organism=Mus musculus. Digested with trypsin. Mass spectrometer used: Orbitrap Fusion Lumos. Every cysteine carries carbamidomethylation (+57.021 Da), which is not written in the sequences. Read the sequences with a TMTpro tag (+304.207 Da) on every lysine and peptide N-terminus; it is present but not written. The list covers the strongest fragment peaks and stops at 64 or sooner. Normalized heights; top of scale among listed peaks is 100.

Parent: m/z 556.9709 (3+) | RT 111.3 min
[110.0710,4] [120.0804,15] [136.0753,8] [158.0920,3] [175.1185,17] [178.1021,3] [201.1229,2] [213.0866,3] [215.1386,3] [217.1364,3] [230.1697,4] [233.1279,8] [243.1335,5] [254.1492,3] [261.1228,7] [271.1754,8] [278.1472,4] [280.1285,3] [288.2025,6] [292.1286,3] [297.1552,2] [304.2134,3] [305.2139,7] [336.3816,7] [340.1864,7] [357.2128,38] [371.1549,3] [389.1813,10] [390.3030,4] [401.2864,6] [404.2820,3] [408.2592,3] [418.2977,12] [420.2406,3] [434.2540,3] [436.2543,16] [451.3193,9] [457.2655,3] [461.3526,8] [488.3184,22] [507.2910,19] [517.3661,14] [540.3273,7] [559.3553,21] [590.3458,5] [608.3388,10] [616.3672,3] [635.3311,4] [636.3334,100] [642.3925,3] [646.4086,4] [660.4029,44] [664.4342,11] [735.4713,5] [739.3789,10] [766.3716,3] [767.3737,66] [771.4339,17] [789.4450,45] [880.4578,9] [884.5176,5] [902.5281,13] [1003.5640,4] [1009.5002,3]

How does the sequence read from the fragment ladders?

Precursor m/z 556.9709 at 3+ works out to 1667.891 Da neutral mass.

For the y series, read from the C-terminus and start from water plus a proton (19.018):
y1 175.1185: +156.1007 = R
y2 288.2025: +113.0840 = L/I
y3 401.2864: +113.0839 = L/I
y4 488.3184: +87.0320 = S
y5 559.3553: +71.0369 = A
y6 660.4029: +101.0476 = T
y7 789.4450: +129.0421 = E
y8 902.5281: +113.0831 = L/I
Step from the last y ion to MH+: 766.37 = a gap (residues unknown)

b ladder, read from the N-terminal end, beginning with a proton (1.007):
b1 436.2543: +435.2470 = M with the terminal +304.21
b2 507.2910: +71.0367 = A
b3 636.3334: +129.0424 = E
b4 767.3737: +131.0403 = M
b5 880.4578: +113.0841 = L/I
b6 1009.5002: +129.0424 = E

MAEMLETASILR is the matched peptide, and its calculated mass is 1667.891 Da. The steps do not tell L from I, so the letters chosen there are not shown by the ladders.

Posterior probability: 99%
Ion assignments: 158.09 [y1-NH3] | 175.12 [y1] | 201.12 [int SI] | 215.14 [int LE-CO] | 243.13 [int LE] | 271.18 [y2-NH3] | 288.20 [y2] | 305.21 [cleaved tag] | 401.29 [y3] | 408.26 [a1] | 436.25 [b1] | 488.32 [y4] | 507.29 [b2] | 559.36 [y5] | 608.34 [a3] | 636.33 [b3] | 642.39 [y6-H2O] | 660.40 [y6] | 739.38 [a4] | 767.37 [b4] | 771.43 [y7-H2O] | 789.45 [y7] | 880.46 [b5] | 884.52 [y8-H2O] | 902.53 [y8] | 1009.50 [b6]